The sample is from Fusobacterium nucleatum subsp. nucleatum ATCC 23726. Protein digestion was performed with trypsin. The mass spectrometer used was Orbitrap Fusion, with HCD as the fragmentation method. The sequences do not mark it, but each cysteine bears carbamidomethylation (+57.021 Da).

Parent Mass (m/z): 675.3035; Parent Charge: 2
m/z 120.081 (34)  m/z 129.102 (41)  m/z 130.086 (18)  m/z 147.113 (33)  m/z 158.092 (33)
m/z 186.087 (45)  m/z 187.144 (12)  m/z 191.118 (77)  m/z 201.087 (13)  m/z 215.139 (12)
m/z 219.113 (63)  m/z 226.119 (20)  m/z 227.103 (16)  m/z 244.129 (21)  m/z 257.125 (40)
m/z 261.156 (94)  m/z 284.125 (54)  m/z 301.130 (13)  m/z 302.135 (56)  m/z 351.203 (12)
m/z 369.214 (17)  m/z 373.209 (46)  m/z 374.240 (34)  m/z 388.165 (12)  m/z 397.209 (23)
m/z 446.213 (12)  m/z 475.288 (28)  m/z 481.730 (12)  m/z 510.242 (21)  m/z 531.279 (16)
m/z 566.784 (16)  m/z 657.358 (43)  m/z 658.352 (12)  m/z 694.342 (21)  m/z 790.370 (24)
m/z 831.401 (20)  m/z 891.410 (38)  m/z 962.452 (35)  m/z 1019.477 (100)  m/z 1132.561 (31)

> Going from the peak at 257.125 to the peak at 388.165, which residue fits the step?
The peaks are 131.040 apart, matching methionine (M) with residue mass 131.040.

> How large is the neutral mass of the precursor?
First m/z − 1.00728, then × 2: 1348.592 Da.

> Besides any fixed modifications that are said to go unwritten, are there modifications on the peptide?
Negative.

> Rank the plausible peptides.
NAAMMHYSAPEK
Confidence: confident

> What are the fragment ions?
y1 +K: 147.113
y3 +PE: 373.209
y5 +SA: 531.279
y6 +Y: 694.342
y7 +H: 831.401
b2 +NA: 186.087
b3 +A: 257.125
b4 +M: 388.165
y1-H2O: 129.102
y1-NH3: 130.086
a2: 158.092
Apparently also in the isolation window: AFLGATDEENRK (2+, m/z 675.84): b2 219.113, y6 790.370, y8 962.452, y9 1019.477, y10 1132.561